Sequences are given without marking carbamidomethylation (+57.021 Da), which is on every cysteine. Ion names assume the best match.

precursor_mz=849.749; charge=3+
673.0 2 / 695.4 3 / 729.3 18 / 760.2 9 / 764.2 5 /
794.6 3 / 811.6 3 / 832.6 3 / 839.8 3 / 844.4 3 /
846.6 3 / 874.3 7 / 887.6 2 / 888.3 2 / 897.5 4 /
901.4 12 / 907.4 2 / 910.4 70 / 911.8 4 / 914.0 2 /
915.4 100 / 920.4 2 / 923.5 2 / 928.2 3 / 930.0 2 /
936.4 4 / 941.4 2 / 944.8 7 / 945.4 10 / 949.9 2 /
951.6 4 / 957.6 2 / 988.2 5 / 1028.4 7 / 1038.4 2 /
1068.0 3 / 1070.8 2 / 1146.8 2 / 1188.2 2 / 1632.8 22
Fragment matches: y7 729.3, b15^2 760.2, y17^2 844.4, y9-H2O 897.5, b18-H2O^2 or b18-NH3^2 901.4, b18^2 910.4, y9 915.4, y19^2 945.4, y10 1028.4, y21^2 1068.0, b16 1632.8
Candidate: LEGIFVNSDGIGFGIIDAPDAEAAR
Conf.: very likely
Modified residues: none
Calculated monoisotopic mass: 2546.2653 Da
Protein match: YCII-related domain-containing protein (TOL2_C18040, K0NGC9)
Measured neutral mass: 2546.225 Da

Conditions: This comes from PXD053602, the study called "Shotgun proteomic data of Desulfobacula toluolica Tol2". Origin (species): Desulfobacula toluolica Tol2. Sample conditions: strain: Tol2; material: cells. Enzyme used for proteolysis: trypsin. Data acquired on Bruker Daltonics amaZon series. The fragment scans are low resolution (about ±0.5 m/z).